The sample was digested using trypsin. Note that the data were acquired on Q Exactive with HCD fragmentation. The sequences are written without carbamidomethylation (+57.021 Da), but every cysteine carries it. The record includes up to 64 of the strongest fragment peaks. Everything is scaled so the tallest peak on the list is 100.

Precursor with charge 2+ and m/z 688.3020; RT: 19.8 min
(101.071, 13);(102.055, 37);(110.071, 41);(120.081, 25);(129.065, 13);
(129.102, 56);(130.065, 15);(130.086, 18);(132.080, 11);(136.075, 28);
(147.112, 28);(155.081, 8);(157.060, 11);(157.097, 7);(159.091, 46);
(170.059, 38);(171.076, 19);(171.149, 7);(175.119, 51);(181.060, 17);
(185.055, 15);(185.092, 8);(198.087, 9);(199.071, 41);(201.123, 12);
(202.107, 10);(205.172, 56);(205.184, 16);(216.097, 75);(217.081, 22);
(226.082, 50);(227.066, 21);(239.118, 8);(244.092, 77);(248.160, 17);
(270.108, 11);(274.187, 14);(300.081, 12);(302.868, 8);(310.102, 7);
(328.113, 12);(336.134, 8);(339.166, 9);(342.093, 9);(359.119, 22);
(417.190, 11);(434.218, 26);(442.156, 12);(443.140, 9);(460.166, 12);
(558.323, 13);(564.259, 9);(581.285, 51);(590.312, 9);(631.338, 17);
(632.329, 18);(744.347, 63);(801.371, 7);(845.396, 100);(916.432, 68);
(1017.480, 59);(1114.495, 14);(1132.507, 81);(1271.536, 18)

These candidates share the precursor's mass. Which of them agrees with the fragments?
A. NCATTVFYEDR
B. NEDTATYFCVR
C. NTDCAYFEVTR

Candidate B.

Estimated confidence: 99%
Fragment annotation:
102.055 → imm. E
120.081 → imm. F
136.075 → imm. Y
175.119 → y1
199.071 → int. DT-H2O
216.097 → a2
217.081 → int. DT
226.082 → b2-H2O
227.066 → b2-NH3
244.092 → b2
274.187 → y2
342.093 → b3-NH3
359.119 → b3
417.190 → y3-NH3
434.218 → y3
442.156 → b4-H2O
443.140 → b4-NH3
460.166 → b4
564.259 → y4-NH3
581.285 → y4
744.347 → y5
845.396 → y6
916.432 → y7
1017.480 → y8
1114.495 → y9-H2O
1132.507 → y9